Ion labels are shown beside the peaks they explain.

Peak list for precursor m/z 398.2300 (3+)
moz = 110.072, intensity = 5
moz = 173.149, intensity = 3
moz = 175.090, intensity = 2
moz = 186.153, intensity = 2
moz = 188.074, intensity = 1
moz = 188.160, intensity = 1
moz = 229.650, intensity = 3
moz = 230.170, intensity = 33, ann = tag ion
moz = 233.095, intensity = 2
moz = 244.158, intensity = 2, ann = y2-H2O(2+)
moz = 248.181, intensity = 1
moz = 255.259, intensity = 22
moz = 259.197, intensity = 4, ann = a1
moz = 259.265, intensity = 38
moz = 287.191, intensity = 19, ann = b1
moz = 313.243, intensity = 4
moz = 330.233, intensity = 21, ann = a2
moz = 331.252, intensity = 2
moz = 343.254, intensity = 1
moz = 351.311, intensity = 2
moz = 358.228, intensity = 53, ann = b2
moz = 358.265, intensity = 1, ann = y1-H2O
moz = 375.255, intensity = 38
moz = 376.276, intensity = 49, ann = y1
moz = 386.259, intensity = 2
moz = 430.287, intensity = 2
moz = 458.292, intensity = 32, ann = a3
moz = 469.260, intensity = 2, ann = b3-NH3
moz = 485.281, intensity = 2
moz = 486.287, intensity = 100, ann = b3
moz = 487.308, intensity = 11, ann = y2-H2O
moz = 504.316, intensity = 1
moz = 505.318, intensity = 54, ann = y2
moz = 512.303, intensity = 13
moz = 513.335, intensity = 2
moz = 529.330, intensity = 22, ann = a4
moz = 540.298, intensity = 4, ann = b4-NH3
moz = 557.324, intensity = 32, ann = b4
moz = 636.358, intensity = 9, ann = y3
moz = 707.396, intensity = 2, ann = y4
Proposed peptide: [+229.1629]-GAQAMEK[+229.1629] - 0.99
PTMs: a TMT 6/10/11-plex tag on the N-terminus and a TMT 6/10/11-plex tag on K7; Formula: C45[13C]8H91N11[15N]2O15S; Explained intensity: 75%; Bond coverage: 6 of 6; Protein's organism: Pisum sativum; Stretches of unproven order: none

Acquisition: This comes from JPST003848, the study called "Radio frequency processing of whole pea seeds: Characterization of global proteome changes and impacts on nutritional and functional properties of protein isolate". The sample was taken from Lathyrus oleraceus subsp. oleraceus. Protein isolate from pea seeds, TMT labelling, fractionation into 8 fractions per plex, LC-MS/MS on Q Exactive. The protease used was trypsin. Which instrument? Q Exactive.